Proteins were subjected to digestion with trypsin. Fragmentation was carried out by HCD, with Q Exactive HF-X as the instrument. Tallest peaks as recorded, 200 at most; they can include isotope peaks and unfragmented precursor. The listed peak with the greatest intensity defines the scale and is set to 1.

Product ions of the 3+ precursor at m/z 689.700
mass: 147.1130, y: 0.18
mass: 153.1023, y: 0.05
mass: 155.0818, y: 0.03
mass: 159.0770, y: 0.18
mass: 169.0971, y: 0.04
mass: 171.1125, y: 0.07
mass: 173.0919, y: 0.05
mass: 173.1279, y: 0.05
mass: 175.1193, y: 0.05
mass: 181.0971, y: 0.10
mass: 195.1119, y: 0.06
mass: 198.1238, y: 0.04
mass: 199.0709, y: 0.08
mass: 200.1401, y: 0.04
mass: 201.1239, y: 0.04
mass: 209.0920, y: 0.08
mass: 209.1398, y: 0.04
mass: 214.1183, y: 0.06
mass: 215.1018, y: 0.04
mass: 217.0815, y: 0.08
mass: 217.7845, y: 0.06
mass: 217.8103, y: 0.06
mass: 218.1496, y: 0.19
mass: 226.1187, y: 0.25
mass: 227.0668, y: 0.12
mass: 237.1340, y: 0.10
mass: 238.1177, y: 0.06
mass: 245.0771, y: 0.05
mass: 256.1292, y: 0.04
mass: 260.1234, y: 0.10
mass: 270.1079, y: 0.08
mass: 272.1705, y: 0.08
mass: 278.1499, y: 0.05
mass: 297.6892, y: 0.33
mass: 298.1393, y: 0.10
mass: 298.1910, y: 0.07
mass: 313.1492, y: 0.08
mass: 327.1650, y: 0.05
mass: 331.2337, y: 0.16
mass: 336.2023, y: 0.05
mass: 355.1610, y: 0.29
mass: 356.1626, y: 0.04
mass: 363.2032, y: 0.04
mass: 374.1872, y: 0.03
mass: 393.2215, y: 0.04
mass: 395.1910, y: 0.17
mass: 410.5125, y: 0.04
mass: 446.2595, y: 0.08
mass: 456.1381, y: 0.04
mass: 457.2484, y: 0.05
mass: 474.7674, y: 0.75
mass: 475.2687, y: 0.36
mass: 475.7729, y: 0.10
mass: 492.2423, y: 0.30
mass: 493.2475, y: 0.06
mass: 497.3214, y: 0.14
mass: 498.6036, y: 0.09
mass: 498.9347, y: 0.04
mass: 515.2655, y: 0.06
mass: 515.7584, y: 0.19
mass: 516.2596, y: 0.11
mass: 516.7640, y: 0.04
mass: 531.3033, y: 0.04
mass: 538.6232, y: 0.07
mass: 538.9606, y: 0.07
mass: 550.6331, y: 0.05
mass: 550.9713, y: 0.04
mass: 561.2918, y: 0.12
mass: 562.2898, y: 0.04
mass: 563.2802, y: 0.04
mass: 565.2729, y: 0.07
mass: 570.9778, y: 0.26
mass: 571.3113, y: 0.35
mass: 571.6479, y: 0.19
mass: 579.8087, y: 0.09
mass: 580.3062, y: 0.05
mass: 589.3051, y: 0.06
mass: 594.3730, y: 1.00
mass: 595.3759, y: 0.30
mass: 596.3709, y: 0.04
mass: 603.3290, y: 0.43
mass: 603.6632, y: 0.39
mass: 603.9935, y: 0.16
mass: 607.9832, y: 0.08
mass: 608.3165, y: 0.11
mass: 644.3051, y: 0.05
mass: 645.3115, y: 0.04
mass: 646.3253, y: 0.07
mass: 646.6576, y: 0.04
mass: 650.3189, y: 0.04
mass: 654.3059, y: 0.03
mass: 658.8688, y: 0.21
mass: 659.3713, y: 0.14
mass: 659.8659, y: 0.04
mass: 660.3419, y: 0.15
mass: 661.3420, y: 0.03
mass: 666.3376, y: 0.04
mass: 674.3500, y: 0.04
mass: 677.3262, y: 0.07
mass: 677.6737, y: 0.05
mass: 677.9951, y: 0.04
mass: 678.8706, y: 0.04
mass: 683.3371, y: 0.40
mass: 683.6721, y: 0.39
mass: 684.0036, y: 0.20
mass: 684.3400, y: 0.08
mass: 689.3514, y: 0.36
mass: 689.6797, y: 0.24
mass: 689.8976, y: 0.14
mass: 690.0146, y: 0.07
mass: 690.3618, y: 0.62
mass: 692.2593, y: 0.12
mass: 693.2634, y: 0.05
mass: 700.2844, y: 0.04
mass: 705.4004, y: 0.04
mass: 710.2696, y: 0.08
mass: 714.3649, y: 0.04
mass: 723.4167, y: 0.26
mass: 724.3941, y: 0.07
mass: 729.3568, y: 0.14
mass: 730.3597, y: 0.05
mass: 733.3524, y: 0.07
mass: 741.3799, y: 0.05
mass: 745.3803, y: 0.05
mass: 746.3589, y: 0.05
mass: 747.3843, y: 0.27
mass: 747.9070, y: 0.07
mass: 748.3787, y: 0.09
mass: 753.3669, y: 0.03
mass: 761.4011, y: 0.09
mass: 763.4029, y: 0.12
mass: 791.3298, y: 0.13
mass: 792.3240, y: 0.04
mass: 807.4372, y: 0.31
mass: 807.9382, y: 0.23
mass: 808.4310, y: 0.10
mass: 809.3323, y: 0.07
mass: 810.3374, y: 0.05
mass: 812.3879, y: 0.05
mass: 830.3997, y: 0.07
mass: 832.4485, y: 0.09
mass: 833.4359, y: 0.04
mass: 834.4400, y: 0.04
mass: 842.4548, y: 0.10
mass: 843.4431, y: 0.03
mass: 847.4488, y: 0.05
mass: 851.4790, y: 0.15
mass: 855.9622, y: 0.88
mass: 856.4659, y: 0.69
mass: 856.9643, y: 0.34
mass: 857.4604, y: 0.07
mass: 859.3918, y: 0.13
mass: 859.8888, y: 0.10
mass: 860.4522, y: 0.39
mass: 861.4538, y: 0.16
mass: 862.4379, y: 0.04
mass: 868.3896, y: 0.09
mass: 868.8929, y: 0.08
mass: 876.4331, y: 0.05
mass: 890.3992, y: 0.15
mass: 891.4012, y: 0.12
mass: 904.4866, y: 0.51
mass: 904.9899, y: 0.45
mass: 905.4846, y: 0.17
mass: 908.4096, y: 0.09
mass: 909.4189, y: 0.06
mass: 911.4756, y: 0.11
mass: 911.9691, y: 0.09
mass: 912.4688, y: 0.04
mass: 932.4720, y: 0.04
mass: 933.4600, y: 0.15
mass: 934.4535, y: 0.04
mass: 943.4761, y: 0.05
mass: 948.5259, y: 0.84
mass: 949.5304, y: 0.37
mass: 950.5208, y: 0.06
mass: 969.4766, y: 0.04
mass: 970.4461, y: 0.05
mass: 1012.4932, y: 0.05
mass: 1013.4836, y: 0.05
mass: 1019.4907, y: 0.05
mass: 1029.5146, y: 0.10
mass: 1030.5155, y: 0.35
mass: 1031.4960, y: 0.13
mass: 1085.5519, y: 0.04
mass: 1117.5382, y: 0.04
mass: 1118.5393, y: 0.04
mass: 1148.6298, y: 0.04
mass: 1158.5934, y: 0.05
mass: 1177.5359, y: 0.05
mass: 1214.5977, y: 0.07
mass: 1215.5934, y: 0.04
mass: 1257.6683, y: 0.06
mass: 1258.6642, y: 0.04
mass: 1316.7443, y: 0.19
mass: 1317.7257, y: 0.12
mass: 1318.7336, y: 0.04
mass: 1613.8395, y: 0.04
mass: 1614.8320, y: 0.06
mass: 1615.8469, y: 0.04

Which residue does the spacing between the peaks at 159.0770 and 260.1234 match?
Between the peaks lies a gap of 101.0464, matching threonine (T), for which the residue mass is 101.0477.

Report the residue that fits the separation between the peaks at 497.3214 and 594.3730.
Delta = 97.0516; match: proline (P) (residue mass 97.0528).

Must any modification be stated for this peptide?
No, none.

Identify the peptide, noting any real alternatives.
SATPPPAEPASLPQEPPKPR
Confidence in the match: 0.99

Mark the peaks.
b2 = 159.08 | y1 = 175.12 | int. PAS-18 = 238.12 | int. PAS = 256.13 | b3 = 260.12 | y2 = 272.17 | y5^2+ = 297.69 | int. PAE = 298.14 | y5^2+ M+1 = 298.19 | int. PQE = 355.16 | int. PQE M+1 = 356.16 | int. PPPA = 363.20 | int. PPAE = 395.19 | y8^2+ = 474.77 | y8^2+ M+1 = 475.27 | y8^2+ M+2 = 475.77 | int. PPPAE = 492.24 | int. PPPAE M+1 = 493.25 | y4 = 497.32 | y9^2+ = 531.30 | int. PPAEPA = 563.28 | y5 = 594.37 | y5 M+1 = 595.38 | y17^3+ = 603.33 | y17^3+ M+1 = 603.66 | y17^3+ M+2 = 603.99 | y12^2+ = 658.87 | y12^2+ M+1 = 659.37 | y6-18 = 705.40 | y6 = 723.42 | b8-18 = 733.35 | y15^2+ = 807.44 | y15^2+ M+1 = 807.94 | b9-18 = 830.40 | y7-17 = 834.44 | y16-17^2+ = 847.45 | y7 = 851.48 | y16^2+ = 855.96 | y16^2+ M+1 = 856.47 | y16^2+ M+2 = 856.96 | y16^2+ M+3 = 857.46 | y17^2+ = 904.49 | y17^2+ M+1 = 904.99 | y17^2+ M+2 = 905.48 | y8 = 948.53 | y8 M+1 = 949.53 | y10 = 1148.63 | y12 = 1316.74